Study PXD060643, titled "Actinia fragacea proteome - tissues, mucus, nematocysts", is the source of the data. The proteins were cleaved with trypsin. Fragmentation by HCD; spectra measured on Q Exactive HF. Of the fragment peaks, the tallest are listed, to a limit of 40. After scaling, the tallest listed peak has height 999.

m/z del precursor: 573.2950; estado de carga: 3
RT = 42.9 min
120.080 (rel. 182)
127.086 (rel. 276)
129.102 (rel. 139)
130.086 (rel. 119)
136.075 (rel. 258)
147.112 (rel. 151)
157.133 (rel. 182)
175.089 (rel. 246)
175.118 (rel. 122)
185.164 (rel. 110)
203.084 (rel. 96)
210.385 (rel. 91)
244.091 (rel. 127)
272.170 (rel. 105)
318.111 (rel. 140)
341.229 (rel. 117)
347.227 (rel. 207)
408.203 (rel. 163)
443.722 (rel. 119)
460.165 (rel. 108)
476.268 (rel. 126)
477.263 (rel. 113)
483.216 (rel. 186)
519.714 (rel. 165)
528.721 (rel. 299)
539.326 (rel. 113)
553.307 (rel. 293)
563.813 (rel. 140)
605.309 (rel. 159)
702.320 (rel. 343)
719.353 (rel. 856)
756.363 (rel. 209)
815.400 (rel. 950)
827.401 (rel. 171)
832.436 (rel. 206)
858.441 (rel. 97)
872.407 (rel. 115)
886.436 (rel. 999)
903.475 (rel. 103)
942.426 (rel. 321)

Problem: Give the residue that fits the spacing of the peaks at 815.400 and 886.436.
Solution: Measured gap 71.036 versus residue mass 71.037: a match to alanine (A).

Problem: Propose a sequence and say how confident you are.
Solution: IARPDFN[Deamidated]AINEESLK
Assignment confidence: good
Lower-ranked matches: none in contention

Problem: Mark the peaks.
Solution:
147.112  y1
347.227  y3
476.268  y4
605.309  y5
719.353  y6
832.436  y7
903.475  y8
341.229  b3
553.307  b5
815.400  b7
408.203  b7 2+
886.436  b8
443.722  b8 2+
129.102  y1-H2O
130.086  y1-NH3
702.320  y6-NH3
157.133  a2
858.441  a8
244.091  internal-NE
460.165  internal-NEES
120.080  imm. F